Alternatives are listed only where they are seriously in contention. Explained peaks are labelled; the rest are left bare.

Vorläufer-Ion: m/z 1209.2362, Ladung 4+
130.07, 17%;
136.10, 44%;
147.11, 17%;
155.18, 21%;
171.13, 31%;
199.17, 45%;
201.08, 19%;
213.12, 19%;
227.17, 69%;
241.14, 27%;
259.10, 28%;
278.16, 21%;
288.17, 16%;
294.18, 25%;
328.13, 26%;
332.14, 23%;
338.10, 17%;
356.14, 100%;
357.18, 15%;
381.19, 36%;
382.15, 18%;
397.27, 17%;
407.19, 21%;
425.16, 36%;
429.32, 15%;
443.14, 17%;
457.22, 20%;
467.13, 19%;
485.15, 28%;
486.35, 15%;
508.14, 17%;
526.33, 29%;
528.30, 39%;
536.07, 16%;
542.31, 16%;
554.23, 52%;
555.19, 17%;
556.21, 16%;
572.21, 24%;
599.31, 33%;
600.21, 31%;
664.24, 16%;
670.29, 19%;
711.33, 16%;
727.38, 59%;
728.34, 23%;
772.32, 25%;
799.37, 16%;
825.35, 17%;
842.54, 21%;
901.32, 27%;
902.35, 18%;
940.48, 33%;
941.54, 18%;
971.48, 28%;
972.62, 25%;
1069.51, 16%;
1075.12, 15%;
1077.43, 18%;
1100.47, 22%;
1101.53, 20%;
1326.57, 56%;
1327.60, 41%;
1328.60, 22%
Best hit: no confident match

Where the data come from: organism=Mus musculus. Instrument used: Orbitrap Fusion Lumos. Fragments were measured at unit resolution, so match them within 0.5 m/z.